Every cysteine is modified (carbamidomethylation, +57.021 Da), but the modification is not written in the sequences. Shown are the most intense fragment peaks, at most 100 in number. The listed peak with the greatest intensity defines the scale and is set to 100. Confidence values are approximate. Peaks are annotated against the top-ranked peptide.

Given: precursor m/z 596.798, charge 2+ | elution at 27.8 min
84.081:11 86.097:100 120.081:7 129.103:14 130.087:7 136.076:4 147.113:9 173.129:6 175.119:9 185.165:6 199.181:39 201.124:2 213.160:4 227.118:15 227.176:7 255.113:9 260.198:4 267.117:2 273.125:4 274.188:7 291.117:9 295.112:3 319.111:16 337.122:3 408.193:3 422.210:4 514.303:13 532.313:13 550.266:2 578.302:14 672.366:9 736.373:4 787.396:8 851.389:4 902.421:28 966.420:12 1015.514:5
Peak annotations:
imm. L/I 86.097
y1 175.119
a2 199.181
b2 227.176
y2 274.188
y4 550.266
y6-CH4SO 672.366
y6 736.373
y7-CH4SO 787.396
y7 851.389
y8-CH4SO 902.421
y8 966.420
Best candidate: LLDDSVM(ox)EVR [high, 99%]
Chemical formula: C49H85N13O19S
Theoretical neutral mass: 1191.5805 Da
Neutral mass: 1191.581 Da
Order taken from the database: S5-V6, M7-E8

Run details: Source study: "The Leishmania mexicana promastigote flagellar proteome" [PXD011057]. The material is from Leishmania mexicana MHOM/GT/2001/U1103. The sample: run type: fraction series; time: promastigote stage; material: deflagellated cell bodies; extract: detergent-soluble (1% octylglucoside supernatant); fraction: gel slice 3. Proteolysis was carried out with trypsin. Instrument used: Q Exactive.